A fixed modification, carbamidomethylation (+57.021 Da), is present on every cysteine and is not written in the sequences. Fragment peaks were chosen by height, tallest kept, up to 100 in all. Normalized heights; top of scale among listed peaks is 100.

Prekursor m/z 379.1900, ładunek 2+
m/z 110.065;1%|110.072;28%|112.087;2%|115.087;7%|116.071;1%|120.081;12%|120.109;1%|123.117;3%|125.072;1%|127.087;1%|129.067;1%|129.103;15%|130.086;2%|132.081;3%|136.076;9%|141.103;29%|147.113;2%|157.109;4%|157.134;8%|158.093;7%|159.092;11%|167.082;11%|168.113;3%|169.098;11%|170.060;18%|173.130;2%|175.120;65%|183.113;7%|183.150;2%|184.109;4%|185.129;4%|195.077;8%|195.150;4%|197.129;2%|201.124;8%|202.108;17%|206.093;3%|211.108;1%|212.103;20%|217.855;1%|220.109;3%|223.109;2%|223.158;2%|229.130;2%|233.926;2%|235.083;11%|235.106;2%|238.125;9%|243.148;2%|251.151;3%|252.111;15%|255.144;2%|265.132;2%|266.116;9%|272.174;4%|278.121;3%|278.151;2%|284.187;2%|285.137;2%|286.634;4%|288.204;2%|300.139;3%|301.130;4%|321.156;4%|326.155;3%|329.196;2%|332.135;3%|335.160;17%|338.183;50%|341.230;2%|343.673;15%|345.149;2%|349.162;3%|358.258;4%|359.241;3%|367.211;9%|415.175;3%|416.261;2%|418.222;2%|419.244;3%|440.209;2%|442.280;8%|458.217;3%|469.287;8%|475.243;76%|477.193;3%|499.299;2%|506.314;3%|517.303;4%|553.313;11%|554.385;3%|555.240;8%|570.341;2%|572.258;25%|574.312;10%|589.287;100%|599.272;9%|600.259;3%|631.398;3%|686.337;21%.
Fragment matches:
ion	m/z
y1 +R	175.12
y2 +Y	338.18
y3 +H	475.24
y4 +N	589.29
y5 +P	686.34
y5^2	343.67
b2 +AP	169.10
y1-H2O	157.11
y1-NH3	158.09
y2-NH3	321.16
y3-NH3	458.22
y4-NH3	572.26
y4-NH3^2	286.63
y5-NH3^2	335.16
b3-H2O	265.13
b3-NH3	266.12
a2	141.10
a3	255.14
int PN-CO	184.11
int PN	212.10
int NH	252.11
int HY	301.13
int PNH	349.16
int NHY	415.18
imm H	110.07
imm R-NH3	112.09
imm Y	136.08
Potential peptides: {"APNHYR": "99%"}
PTMs: none | Formula: C33H48N12O9 | Monoisotopic mass: 756.3667 Da | Intensity explained: 62% | Stretches of unproven order: none

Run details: Taxonomy: Homo sapiens. The data were collected using HCD fragmentation.